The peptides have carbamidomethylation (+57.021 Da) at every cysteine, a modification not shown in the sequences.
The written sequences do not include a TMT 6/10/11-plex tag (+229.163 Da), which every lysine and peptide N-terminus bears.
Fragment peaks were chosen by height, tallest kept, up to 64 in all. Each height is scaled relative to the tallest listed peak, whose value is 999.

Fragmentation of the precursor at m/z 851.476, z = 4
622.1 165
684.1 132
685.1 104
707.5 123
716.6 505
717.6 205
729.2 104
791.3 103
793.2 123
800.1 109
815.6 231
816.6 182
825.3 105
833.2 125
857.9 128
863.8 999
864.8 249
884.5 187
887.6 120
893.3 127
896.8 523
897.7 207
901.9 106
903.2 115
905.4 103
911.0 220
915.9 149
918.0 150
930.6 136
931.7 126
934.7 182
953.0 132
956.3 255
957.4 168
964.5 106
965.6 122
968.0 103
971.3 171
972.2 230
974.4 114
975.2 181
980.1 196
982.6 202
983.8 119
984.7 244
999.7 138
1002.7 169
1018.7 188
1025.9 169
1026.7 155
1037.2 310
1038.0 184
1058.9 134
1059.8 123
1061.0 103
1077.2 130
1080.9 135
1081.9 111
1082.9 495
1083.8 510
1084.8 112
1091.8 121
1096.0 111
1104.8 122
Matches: {"VLQMLRENLEEEATVMKDVPGWK": "90%"}
Modified residues: only the fixed ones | Chemical formula: C143[13C]12H255N34[15N]3O43S2 | Explained intensity: 24% | Backbone bonds with an ion: 5 of 22 | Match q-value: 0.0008
What each peak is: 716.6 y4, 717.6 y4 13C, 793.2 b11^2, 815.6 y5, 863.8 b18^3 or y18^3, 893.3 b13^2, 896.8 b19^3, 930.6 y6

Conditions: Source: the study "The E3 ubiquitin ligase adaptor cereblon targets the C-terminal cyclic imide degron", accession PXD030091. Species in the dataset: Homo sapiens and Bos taurus. Sample details: material: eye lens; extract: tryptic peptides, high-pH reversed-phase fraction; fraction: 4. The proteins had been digested by trypsin. Instrument and fragmentation method: Orbitrap Fusion Lumos, CID. The fragment scans are low resolution (about ±0.5 m/z).